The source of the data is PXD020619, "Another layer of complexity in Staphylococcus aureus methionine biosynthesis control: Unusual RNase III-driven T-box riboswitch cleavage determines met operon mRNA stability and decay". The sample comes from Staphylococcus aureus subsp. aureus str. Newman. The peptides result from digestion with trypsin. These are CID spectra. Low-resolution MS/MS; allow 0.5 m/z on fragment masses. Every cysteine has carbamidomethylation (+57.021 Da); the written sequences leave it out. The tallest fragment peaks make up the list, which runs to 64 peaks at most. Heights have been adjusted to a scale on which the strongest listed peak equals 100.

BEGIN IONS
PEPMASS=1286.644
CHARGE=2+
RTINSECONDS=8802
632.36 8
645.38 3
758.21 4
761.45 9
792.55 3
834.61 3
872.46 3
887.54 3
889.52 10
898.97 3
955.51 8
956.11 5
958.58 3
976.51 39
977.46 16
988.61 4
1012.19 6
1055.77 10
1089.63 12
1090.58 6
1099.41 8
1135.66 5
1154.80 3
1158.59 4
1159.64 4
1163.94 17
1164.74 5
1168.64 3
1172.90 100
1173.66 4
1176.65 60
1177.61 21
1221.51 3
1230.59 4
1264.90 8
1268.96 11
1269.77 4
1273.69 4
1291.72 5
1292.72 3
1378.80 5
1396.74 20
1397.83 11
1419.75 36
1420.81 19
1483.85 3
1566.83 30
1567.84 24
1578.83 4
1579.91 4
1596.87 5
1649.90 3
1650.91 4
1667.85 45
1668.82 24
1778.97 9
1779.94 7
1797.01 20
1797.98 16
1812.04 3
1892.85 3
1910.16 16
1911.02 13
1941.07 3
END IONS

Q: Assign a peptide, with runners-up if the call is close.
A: IDFSSILETFKDSLSQEQEVTR
P(correct): 99%

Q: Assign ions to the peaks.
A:
632.36: y5
645.38: b6-H2O
761.45: y6
834.61: y14++
872.46: y7-NH3
887.54: b8-H2O
889.52: y7
898.97: y15++
955.51: y16++
958.58: y8-H2O
976.51: y8
977.46: y8 isotope
988.61: b9-H2O
1012.19: y17++
1055.77: y18++
1089.63: y9
1090.58: y9 isotope
1135.66: b10-H2O
1158.59: y10-H2O
1159.64: y10-NH3
1163.94: y20-H2O++
1172.90: y20++
1176.65: y10
1177.61: y10 isotope
1273.69: y11-H2O
1291.72: y11
1292.72: y11 isotope
1378.80: b12-H2O
1396.74: b12
1397.83: b12 isotope
1419.75: y12
1420.81: y12 isotope
1483.85: b13
1566.83: y13
1567.84: y13 isotope
1578.83: b14-H2O
1596.87: b14
1649.90: y14-H2O
1650.91: y14-NH3
1667.85: y14
1668.82: y14 isotope
1778.97: y15-H2O
1797.01: y15
1797.98: y15 isotope
1812.04: b16
1910.16: y16
1911.02: y16 isotope
1941.07: b17

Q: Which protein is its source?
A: Bacterial non-heme ferritin (ftnA, Q99SZ3), residues 78 to 99.